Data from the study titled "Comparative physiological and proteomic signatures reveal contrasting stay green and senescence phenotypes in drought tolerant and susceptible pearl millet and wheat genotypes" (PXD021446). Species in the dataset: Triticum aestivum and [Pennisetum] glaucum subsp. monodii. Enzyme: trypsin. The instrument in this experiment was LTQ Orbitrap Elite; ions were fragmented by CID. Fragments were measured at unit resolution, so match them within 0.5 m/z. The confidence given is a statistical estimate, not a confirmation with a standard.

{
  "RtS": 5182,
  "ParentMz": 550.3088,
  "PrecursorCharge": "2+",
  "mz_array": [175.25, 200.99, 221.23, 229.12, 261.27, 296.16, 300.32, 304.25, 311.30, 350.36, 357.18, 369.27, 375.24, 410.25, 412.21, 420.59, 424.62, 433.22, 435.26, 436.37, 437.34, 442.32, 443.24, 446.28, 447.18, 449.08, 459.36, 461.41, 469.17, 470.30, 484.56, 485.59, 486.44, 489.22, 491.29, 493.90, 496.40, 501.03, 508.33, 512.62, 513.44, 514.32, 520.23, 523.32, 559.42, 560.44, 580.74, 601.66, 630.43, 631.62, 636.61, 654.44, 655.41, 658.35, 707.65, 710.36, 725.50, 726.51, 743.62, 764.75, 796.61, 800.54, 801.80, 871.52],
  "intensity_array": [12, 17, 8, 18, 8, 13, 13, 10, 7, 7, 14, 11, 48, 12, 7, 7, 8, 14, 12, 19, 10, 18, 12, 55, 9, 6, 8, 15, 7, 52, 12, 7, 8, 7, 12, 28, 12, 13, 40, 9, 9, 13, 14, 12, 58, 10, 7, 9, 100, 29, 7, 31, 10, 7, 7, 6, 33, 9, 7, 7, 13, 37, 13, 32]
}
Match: DLAGLALAAER (prob. 99%)
Error: -0.3 ppm
Bonds covered: 9 of 10
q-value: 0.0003
Observed mass: 1098.603 Da
Fragment annotation:
ion	m/z
y1	175.25
b2	229.12
b3	300.32
y2	304.25
b4	357.18
y3	375.24
y9^2	436.37
a5	442.32
y4	446.28
y4+i	447.18
b5	470.30
b6-H2O	523.32
y5	559.42
y5+i	560.44
y6	630.43
y6+i	631.62
b7	654.44
b7+i	655.41
b8	725.50
y7	743.62
b9	796.61
y8	800.54
y9	871.52